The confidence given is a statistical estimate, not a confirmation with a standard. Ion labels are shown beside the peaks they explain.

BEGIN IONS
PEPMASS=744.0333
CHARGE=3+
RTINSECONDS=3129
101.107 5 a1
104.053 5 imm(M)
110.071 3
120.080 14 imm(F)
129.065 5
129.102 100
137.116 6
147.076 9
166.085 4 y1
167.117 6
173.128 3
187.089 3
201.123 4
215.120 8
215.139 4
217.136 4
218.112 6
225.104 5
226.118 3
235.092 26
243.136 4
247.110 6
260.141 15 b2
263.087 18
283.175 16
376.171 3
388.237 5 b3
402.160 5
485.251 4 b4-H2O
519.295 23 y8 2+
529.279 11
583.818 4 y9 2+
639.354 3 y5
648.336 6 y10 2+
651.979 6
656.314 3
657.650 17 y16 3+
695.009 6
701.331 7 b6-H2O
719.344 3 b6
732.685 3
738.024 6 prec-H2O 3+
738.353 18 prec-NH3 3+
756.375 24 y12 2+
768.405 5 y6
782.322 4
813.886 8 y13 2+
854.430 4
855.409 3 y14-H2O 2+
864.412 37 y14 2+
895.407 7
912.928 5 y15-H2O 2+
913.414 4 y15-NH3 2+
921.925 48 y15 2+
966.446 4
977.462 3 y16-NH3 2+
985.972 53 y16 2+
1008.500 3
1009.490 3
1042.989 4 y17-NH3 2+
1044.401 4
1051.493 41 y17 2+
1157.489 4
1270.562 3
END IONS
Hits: {"KMKDTDSEEEIREAFRVF": "very strong, 99%"}
PTMs: none | Molecular formula: C96H152N26O33S | Theoretical neutral mass: 2229.0736 Da | Precursor mass error: +2.0 ppm | Matched intensity: 54% | Cleavages seen: 12 of 17 | Order not fixed by the main ion series: S7-E8, I11-R12, A14-V17

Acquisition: Taxonomy: Homo sapiens. Sample details: material: cell lysate; method: SILAC, Q Exactive; silac pair: MCF-10A vs MCF-7. The fragments were produced by HCD.